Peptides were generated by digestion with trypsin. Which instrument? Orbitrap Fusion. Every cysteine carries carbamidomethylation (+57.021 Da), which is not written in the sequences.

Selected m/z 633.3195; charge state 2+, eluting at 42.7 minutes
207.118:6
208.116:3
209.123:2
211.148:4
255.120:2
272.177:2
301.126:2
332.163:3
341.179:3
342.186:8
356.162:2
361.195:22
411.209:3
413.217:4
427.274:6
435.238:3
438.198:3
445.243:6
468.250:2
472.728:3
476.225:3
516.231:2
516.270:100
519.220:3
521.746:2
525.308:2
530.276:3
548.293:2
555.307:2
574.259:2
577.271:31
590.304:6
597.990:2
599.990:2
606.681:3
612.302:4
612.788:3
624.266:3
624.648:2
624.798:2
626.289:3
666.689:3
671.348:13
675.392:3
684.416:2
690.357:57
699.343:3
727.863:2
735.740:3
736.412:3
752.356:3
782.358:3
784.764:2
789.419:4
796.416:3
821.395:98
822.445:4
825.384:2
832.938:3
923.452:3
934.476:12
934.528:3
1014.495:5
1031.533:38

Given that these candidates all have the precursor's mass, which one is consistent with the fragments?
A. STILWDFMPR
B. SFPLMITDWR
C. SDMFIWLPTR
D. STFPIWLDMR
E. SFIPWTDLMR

(B)
The number of matched b and y ions is 1 for A, 10 for B, 0 for C, 0 for D and 5 for E.

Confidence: 99%
Matched peaks: 332.163 [b3], 342.186 [int(PLM)], 361.195 [y2], 445.243 [b4], 476.225 [y3], 516.270 [y8(2+)], 577.271 [y4], 690.357 [y5], 821.395 [y6], 934.476 [y7], 1014.495 [y8-NH3], 1031.533 [y8]